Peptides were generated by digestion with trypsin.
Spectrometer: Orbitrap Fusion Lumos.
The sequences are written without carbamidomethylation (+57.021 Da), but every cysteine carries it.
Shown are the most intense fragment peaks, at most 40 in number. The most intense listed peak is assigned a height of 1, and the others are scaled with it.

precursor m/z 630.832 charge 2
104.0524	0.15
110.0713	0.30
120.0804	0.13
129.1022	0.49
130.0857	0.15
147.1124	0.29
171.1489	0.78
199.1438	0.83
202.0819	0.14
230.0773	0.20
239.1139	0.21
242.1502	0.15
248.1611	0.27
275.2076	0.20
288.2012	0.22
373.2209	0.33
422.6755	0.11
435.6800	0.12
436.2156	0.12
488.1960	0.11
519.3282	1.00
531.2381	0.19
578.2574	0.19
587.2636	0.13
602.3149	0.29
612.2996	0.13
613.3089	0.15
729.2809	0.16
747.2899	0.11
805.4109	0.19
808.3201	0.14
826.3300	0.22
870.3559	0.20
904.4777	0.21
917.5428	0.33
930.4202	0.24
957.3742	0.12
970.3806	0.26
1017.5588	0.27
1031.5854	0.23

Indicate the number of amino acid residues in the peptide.
Length: 11 residues.

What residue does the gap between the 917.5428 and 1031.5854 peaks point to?
They sit 114.0426 apart, and that matches asparagine (N) (residue mass 114.0429).

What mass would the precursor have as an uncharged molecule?
Using (m/z − 1.00728) × 2, the mass is 1259.649 Da.

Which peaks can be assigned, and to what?
y1 +K = 147.11; y2 +K = 275.21; y4 +PF = 519.33; y8 = 917.54; y9 +N = 1031.59; b2 +ND = 230.08; y1-H2O = 129.10; y1-NH3 = 130.09; a2 = 202.08; internal PFK = 373.22; imm F = 120.08

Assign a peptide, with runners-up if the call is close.
NDNGDLLPFKK (confidence 0.99)

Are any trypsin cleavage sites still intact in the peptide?
After K10; 1 in total.